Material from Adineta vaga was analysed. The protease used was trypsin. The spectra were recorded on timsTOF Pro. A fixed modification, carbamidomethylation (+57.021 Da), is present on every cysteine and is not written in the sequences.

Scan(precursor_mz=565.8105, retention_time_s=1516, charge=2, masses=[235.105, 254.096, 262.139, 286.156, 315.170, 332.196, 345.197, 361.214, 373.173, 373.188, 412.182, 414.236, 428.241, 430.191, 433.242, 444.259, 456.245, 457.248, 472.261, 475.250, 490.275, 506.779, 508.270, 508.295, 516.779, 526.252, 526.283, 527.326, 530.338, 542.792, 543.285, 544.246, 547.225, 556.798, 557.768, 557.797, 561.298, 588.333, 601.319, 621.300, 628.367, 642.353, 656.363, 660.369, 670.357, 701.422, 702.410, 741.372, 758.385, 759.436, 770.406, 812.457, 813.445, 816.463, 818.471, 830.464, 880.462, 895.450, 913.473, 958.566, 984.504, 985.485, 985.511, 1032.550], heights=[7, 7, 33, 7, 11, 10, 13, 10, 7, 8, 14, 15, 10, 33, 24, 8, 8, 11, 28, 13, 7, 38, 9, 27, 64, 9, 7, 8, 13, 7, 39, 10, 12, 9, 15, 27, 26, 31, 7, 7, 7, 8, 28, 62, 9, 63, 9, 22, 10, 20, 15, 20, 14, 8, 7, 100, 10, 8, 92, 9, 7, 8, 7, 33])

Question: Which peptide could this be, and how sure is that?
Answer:
1. DGKELLNVDK: almost certain, 99%

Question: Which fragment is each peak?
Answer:
* 262.14 = y2
* 286.16 = y5-17^2
* 315.17 = int GKE
* 361.21 = y3
* 412.18 = b4-18
* 430.19 = b4
* 457.25 = y4-18
* 475.25 = y4
* 508.30 = y9^2
* 526.25 = b5-17
* 543.29 = b5
* 556.80 = p-18^2
* 588.33 = y5
* 628.37 = a6
* 656.36 = b6
* 701.42 = y6
* 770.41 = b7
* 812.46 = y7-18
* 813.45 = y7-17
* 830.46 = y7
* 958.57 = y8
* 984.50 = b9
* 985.51 = b9+i

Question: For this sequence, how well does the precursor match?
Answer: Expected m/z 565.8062; deviation +7.6 ppm.

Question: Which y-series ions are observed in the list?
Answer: y2, y3, y4, y5, y6, y7, y8 and y9.